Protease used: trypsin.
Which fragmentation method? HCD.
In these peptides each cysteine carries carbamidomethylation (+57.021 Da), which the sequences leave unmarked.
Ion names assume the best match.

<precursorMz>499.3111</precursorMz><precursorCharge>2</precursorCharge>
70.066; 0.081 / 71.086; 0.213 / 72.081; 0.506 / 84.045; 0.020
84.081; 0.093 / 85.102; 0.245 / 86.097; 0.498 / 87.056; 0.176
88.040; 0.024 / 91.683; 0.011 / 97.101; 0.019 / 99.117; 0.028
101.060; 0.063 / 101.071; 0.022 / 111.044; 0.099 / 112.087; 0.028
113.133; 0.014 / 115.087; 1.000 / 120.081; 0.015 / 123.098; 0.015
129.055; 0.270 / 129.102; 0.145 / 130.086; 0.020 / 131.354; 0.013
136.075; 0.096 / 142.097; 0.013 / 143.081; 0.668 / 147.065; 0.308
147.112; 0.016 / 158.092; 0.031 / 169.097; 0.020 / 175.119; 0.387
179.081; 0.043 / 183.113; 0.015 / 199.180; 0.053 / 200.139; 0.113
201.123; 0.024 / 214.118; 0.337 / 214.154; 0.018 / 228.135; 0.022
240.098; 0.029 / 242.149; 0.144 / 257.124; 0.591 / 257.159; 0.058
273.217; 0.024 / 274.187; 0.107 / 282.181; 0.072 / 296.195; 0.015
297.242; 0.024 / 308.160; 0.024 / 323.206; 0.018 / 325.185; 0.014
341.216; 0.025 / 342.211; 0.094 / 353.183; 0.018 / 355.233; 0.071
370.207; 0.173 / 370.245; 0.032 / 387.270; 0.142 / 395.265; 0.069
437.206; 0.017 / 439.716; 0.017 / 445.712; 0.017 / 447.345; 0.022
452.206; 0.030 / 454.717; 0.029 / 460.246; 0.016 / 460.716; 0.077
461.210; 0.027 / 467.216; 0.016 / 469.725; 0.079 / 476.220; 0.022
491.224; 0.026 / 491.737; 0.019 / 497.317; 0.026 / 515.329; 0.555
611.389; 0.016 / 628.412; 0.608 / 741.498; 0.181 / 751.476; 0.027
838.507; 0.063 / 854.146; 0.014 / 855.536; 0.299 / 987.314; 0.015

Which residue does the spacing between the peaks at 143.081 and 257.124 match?
The separation is 114.043, consistent with asparagine (N) at residue mass 114.043.

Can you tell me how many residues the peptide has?
Residue count: 8.

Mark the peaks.
y1	175.119
y2	274.187
y3	387.270
y4	515.329
y5	628.412
y6	741.498
y7	855.536
b1	143.081
b2	257.124
b3	370.207
y1-NH3	158.092
y2-NH3	257.159
y3-NH3	370.245
y4-H2O	497.317
y5-NH3	611.389
y7-NH3	838.507
b2-NH3	240.098
b3-NH3	353.183
a1	115.087
a3	342.211
internal-NL-CO	200.139
internal-LQ-CO	214.154
internal-NL	228.135
internal-LQ	242.149
internal-NLL	341.216
internal-LLQ	355.233
V immonium	72.081
Q-NH3 immonium	84.045
L/I immonium	86.097
N immonium	87.056
Q immonium	101.071
R-NH3 immonium	112.087

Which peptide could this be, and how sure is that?
  (+43.01)-VNLLQIVR, firm